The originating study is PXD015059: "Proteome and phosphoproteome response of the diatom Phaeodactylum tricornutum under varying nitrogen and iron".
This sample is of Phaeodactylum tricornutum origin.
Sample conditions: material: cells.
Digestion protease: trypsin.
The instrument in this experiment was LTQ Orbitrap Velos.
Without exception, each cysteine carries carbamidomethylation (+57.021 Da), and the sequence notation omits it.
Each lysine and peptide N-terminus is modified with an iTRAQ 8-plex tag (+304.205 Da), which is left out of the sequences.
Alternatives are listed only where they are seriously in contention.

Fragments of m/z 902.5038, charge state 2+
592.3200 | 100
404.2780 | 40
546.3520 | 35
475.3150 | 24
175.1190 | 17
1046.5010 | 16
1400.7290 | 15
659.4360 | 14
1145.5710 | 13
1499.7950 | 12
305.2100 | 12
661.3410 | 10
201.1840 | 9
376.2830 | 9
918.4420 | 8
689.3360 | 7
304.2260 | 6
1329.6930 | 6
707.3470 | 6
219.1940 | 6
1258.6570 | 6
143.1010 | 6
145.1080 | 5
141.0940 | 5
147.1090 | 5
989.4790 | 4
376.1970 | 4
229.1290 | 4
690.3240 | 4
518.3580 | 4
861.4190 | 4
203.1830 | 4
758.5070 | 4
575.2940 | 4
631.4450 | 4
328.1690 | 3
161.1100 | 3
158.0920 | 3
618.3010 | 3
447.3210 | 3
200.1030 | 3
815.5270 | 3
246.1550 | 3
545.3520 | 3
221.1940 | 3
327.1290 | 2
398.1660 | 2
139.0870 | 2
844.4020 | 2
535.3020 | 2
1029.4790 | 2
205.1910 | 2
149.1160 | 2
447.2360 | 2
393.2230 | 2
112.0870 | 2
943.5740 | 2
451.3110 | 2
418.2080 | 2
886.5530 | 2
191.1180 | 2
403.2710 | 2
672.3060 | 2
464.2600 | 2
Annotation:
- 175.12: y1 +R
- 246.16: y2 +A
- 393.22: y3 +F
- 464.26: y4 +A
- 535.30: y5 +A
- 592.32: y6 +G
- 707.35: y7 +N(deam)
- 861.42: y9 +PG
- 918.44: y10 +G
- 989.48: y11 +A
- 1046.50: y12 +G
- 1145.57: y13 +V
- 1258.66: y14 +I
- 1329.69: y15 +A
- 1400.73: y16 +A
- 404.28: b1 +V
- 475.32: b2 +A
- 546.35: b3 +A
- 659.44: b4 +I
- 758.51: b5 +V
- 815.53: b6 +G
- 886.55: b7 +A
- 943.57: b8 +G
- 158.09: y1-17
- 229.13: y2-17
- 376.20: y3-17
- 447.24: y4-17
- 575.29: y6-17
- 690.32: y7-17
- 844.40: y9-17
- 1029.48: y12-17
- 376.28: a1
- 447.32: a2
- 518.36: a3
- 631.45: a4
- 200.10: int(GAA)
- 327.13: int(GPGN(deam))
- 398.17: int(PGN(deam)GA)
- 112.09: Imm-R-17
- 305.21: cleaved tag
Possible peptides: {"VAAIVGAGPGN(deam)GAAFAR": "confident"}
Elemental formula: C73[13C]7H130N23[15N]O23
Theoretical neutral mass: 1802.9946 Da
Backbone bonds with an ion: 15 of 16
Protein match: Uncharacterized protein (PHATRDRAFT_20677, B7G0Q2)
Location: 5-21
Order not fixed by the main ion series: P9-G10